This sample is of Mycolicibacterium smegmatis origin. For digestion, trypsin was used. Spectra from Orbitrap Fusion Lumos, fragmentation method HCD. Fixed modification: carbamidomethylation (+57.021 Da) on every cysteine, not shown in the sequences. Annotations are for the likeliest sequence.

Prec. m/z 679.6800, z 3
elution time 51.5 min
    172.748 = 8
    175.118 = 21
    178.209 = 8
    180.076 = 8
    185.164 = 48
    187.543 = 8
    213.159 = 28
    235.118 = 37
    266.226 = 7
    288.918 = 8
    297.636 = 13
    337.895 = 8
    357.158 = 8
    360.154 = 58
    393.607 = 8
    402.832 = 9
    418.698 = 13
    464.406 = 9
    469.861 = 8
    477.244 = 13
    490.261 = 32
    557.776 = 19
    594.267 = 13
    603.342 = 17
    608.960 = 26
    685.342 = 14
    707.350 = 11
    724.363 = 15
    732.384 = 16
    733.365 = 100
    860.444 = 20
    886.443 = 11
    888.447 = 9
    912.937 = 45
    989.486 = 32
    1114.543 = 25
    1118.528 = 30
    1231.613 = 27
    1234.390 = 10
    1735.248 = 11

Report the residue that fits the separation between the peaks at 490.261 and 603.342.
The difference is 113.081, which corresponds to leucine or isoleucine (L/I), residue mass 113.084.

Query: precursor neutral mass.
The calculation (m/z − 1.00728) × 3 returns 2036.018 Da.

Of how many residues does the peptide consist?
Number of residues: 18.

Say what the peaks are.
175.12: y1
490.26: y4
603.34: y5
732.38: y6
860.44: y8
989.49: y9
1118.53: y10
1231.61: y11
733.37: y13(2+)
912.94: y16(2+)
608.96: y16(3+)
213.16: b2
724.36: y13-H2O(2+)
185.16: a2
235.12: internal PH
360.15: internal PFD
477.24: internal PHLE
594.27: internal PFDPH
707.35: internal PFDPHL

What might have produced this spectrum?
- LVPFDPHLEEGAEISLDR - 99%